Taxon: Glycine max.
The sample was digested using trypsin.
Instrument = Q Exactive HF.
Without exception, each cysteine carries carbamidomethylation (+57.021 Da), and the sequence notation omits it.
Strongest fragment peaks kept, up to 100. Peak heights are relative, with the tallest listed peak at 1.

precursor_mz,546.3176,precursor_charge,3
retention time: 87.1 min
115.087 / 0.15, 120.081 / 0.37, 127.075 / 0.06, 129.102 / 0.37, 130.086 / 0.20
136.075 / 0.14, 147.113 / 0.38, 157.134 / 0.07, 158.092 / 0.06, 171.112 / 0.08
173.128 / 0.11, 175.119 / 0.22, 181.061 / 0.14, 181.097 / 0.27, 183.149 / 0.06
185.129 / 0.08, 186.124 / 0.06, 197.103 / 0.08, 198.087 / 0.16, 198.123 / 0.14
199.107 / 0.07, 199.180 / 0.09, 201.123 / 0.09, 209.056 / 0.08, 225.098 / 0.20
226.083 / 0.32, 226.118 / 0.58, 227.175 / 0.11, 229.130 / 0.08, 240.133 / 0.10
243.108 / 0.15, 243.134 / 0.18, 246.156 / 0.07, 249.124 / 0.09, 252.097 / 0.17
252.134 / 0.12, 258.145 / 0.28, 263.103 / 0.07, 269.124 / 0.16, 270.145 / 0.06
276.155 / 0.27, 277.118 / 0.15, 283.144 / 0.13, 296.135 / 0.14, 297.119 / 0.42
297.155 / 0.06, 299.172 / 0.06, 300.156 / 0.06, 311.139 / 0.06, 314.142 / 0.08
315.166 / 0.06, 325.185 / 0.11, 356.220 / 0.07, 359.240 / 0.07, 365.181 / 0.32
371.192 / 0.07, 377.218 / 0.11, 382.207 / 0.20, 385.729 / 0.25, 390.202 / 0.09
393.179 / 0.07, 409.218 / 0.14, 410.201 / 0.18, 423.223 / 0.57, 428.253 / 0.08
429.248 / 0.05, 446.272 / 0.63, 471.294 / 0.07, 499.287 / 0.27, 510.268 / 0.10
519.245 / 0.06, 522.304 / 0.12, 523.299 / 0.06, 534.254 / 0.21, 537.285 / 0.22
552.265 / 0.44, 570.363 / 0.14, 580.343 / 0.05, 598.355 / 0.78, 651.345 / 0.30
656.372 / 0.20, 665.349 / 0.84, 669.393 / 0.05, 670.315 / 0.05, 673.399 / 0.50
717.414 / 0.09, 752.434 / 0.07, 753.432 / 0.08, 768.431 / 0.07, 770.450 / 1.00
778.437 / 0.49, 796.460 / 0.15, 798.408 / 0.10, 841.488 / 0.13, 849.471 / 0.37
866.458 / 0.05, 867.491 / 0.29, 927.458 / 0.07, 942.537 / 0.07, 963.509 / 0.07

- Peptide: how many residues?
  Its length is 16 residues.

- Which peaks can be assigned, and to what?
  175.12: y1 +R
246.16: y2 +A
359.24: y3 +L
446.27: y4 +S
673.40: y6 +QV
770.45: y7 +P
385.73: y7²⁺
841.49: y8 +A
942.54: y9 +T
186.12: b2 +KG
315.17: b3 +E
428.25: b4 +L
499.29: b5 +A
598.36: b6 +V
796.46: b8 +PT
867.49: b9 +A
158.09: y1-NH3
229.13: y2-NH3
429.25: y4-NH3
656.37: y6-NH3
752.43: y7-H2O
753.43: y7-NH3
377.22: y7-NH3²⁺
717.41: y14-H2O²⁺
297.16: b3-H2O
580.34: b6-H2O
471.29: a5
570.36: a6
252.13: int. PTA-H2O
270.15: int. PTA
300.16: int. GEL
325.19: int. PQV
371.19: int. GELA

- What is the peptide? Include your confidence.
  KGELAVPTAPQVSLAR (99%)

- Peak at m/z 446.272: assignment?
  What appears at m/z 446.272 is y4, namely the last 4 residues (SLAR), charge 1+.

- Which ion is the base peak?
  The ion y7 gives the peak at m/z 770.450; it corresponds to the last 7 residues (PQVSLAR), charge 1+.